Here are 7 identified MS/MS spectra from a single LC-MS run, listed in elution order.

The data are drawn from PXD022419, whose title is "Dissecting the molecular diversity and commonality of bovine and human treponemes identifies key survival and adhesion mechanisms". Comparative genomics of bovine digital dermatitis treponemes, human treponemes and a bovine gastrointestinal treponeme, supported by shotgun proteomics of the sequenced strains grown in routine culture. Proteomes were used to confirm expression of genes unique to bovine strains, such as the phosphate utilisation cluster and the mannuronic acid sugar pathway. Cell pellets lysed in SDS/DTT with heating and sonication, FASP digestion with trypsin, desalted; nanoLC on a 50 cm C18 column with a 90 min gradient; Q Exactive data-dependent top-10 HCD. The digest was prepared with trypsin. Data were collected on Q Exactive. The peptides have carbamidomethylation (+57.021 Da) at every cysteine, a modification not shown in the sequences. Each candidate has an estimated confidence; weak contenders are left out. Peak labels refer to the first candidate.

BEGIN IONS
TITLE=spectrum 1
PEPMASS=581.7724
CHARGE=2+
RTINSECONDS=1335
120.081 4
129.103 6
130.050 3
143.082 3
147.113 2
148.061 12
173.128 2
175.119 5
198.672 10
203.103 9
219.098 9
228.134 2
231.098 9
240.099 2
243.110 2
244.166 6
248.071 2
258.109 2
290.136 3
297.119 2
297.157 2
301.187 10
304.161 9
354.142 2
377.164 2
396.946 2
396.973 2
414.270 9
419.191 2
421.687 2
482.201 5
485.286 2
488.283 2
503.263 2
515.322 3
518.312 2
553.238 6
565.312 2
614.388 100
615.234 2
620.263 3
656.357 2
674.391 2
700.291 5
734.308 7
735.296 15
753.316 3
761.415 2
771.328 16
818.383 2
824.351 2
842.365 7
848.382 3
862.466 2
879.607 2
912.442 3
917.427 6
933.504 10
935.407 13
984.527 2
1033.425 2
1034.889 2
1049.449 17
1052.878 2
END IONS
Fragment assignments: y(1) 175.12, y(2) 304.16, y(3) 419.19, y(5) 620.26, y(6) 735.30, y(7) 848.38, y(8) 935.41, y(9) 1049.45, b(2) 228.13, b(3)-H2O 297.16
Shortlist:
1. INSIN[Deamidated]SNDER: 95%
Modified residues: deamidation on N5
Error: +3.5 ppm
Measured neutral mass: 1161.530 Da

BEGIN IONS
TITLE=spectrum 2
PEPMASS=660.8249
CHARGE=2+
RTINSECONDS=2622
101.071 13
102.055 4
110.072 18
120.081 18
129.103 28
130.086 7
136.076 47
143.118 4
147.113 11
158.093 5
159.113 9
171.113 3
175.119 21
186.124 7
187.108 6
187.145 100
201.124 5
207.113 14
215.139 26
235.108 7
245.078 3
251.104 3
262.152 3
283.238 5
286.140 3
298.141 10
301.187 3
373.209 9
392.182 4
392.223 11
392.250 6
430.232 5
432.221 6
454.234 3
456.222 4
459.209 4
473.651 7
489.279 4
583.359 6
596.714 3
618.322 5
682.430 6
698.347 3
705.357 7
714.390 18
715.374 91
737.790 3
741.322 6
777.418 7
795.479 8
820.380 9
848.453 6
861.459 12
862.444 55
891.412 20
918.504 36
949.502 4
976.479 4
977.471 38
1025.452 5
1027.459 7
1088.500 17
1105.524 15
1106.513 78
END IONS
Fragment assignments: y(1) 175.12, y(2) 262.15, y(4) 489.28, y(5) 618.32, y(6) 715.37, y(7) 862.44, y(8) 977.47, y(9) 1106.51, b(2) 215.14, b(4) 459.21, y(1)-NH3 158.09, y(6)-NH3 698.35, y(9)-H2O 1088.50, a(2) 187.15, internal VS-CO 159.11, internal VS 187.11, internal ED 245.08, internal PQ[Deamidated]QV 454.23, immonium Q 101.07, immonium E 102.06, immonium F 120.08
Shortlist:
1. TIEDFPQ[Deamidated]QVSR: 90%
2. TIEDFPQQ[Deamidated]VSR: 5%
The fragments leave the site open.
Modified residues: deamidation on Q7
Error: -0.4 ppm
Measured neutral mass: 1319.635 Da

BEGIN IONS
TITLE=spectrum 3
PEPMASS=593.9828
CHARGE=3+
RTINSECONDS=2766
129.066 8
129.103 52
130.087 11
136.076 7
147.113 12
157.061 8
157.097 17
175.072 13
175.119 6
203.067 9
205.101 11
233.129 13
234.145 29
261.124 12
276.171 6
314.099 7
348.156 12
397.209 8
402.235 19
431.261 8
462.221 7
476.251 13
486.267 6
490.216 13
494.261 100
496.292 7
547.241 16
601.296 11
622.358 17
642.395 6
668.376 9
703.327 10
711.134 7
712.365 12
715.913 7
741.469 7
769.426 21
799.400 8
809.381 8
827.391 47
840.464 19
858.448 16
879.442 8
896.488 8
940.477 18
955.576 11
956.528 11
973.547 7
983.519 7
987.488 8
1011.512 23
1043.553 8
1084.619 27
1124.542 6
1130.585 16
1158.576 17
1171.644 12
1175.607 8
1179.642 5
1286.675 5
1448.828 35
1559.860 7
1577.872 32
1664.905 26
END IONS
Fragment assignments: y(1) 147.11, y(2) 234.15, y(3) 397.21, y(4) 494.26, y(5) 622.36, y(6) 769.43, y(7) 840.46, y(10) 1179.64, y(11)^2 668.38, y(12) 1448.83, y(13) 1577.87, y(14) 1664.91, b(2) 203.07, b(5) 601.30, b(7) 827.39, b(8) 940.48, b(9) 1011.51, b(10) 1158.58, b(11) 1286.68, y(1)-H2O 129.10, y(1)-NH3 130.09, y(4)-H2O 476.25, y(12)-H2O^2 715.91, y(13)-H2O 1559.86, b(3)-H2O 314.10, b(7)-H2O 809.38, a(2) 175.07, a(7) 799.40, a(9) 983.52, a(10) 1130.59, internal PY-CO 233.13, internal PY 261.12, internal FK 276.17, internal PYS 348.16, internal SELR 486.27, internal ELRP 496.29, immonium Y 136.08
Shortlist:
1. N[Deamidated]SELRPELAFKPYSK: 98%
Modified residues: deamidation on N1
Error: +3.5 ppm
Measured neutral mass: 1778.927 Da

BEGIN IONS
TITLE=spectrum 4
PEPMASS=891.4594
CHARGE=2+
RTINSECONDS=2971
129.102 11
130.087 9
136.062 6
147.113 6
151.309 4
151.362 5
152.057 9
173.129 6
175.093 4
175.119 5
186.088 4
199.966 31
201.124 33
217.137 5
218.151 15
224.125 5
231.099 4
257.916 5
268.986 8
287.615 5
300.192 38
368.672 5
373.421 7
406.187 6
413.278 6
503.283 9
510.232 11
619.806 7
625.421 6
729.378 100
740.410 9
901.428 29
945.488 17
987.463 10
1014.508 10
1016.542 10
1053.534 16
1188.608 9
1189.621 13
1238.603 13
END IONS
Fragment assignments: y(1) 147.11, y(2) 218.15, y(4) 503.28, y(6) 729.38, y(8) 901.43, y(9) 1014.51, y(11) 1238.60, y(11)^2 619.81, b(2) 201.12, b(3) 300.19, b(4) 413.28, b(10) 1053.53, y(1)-H2O 129.10, y(1)-NH3 130.09, a(2) 173.13
Shortlist:
1. SLVLMSHLGDPEK[Acetyl]DAK: 85%
2. other: 15%
Modified residues: acetylation on K13
Error: +0.7 ppm
Measured neutral mass: 1780.904 Da

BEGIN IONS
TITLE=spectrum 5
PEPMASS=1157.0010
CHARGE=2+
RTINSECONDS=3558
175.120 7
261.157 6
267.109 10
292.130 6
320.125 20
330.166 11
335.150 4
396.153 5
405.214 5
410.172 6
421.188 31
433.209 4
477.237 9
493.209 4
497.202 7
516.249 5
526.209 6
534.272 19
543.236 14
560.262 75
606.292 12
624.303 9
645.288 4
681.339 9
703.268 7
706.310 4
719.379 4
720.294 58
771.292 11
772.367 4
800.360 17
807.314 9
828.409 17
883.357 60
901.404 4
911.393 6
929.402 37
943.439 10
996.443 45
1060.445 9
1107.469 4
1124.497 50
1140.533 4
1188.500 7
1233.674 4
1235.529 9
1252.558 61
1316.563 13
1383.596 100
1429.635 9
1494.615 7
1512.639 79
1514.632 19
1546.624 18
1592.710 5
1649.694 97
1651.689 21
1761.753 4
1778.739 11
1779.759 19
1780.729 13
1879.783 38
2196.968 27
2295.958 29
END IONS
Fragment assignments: y(1) 175.12, y(2) 335.15, y(4) 560.26, y(5) 720.29, y(6) 883.36, y(7) 996.44, y(8) 1124.50, y(9) 1252.56, y(10) 1383.60, y(11) 1512.64, y(12) 1649.69, y(13) 1778.74, y(14) 1879.78, y(17) 2196.97, b(3) 320.13, b(4) 433.21, b(7) 800.36, b(8) 929.40, b(9) 1060.45, b(10) 1188.50, b(11) 1316.56, b(12) 1429.64, b(13) 1592.71, y(4)-NH3 543.24, y(5)-NH3 703.27, y(8)-NH3 1107.47, y(9)-NH3 1235.53, b(5)-H2O 516.25, b(6)-H2O 645.29, b(8)-H2O 911.39, a(3) 292.13, a(4) 405.21, a(7) 772.37, a(8) 901.40, internal EH 267.11, internal EHE 396.15, internal TEHE 497.20, internal HEMQ 526.21
Shortlist:
1. N[Deamidated]GFITEHEMQQLYCPQCR picked at isotope +1: 90%
Modified residues: deamidation on N1
Measured neutral mass: 2311.987 Da (M+1 peak)

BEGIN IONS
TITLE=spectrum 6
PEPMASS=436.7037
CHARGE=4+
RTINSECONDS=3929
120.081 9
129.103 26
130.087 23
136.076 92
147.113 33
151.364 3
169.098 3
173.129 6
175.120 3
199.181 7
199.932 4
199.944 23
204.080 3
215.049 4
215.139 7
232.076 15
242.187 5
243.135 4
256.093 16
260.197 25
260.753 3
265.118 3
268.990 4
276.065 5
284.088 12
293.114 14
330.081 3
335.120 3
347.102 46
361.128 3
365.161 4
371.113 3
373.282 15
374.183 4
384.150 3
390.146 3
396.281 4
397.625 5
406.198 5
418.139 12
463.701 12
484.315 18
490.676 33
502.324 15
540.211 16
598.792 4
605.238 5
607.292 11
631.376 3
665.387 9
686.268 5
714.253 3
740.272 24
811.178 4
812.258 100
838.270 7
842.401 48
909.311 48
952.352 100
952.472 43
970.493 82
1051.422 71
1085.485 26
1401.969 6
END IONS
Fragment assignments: y(1) 147.11, y(2) 260.20, y(3) 373.28, y(4) 502.32, y(5) 665.39, y(11)^2 607.29, b(2) 232.08, b(3) 347.10, b(4) 418.14, b(8) 812.26, b(9) 909.31, y(1)-H2O 129.10, y(1)-NH3 130.09, y(2)-H2O 242.19, y(4)-H2O 484.32, a(2) 204.08, a(4) 390.15, internal PA 169.10, internal EL-CO 215.14, internal EL 243.14, internal YE-CO 265.12, internal CD 276.07, internal YE 293.11, internal YEL 406.20, immonium Y 136.08
Shortlist:
1. ACDALGADPAVYELLK + a calcium ion in place of two protons (+37.947 Da) (site open): 90%
Measured neutral mass: 1742.786 Da

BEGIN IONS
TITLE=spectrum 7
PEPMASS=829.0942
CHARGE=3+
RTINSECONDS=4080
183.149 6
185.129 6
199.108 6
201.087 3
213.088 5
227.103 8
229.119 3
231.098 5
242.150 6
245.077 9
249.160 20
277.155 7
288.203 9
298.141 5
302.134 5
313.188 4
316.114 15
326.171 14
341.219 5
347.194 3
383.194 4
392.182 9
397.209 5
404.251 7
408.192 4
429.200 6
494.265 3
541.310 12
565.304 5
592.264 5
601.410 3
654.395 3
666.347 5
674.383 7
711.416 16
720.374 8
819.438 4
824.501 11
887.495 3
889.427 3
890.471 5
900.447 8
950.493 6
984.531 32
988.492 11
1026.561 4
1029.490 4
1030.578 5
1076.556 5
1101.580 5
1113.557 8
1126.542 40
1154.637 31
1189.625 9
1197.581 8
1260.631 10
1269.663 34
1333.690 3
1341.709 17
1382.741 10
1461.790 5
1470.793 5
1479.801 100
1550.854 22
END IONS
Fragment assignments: y(4) 404.25, y(5) 541.31, y(6) 654.40, y(7) 711.42, y(8) 824.50, y(9) 984.53, y(11) 1154.64, y(12) 1269.66, y(13) 1382.74, y(14) 1479.80, b(2) 277.16, b(3) 392.18, b(5) 592.26, y(14)-H2O 1461.79, a(2) 249.16, internal AL 185.13, internal EA 201.09, internal TE-H2O 213.09, internal LD 229.12, internal TE 231.10, internal DE 245.08, internal EAP 298.14, internal TEA 302.13, internal DEA 316.11, internal PID 326.17, internal PIDG 383.19, internal APID 397.21, internal LDEA 429.20
Shortlist:
1. YLDEALTEAPIDGICLGLHGSLK: 99%
Modified residues: only the fixed ones
Error: +1.5 ppm
Measured neutral mass: 2484.261 Da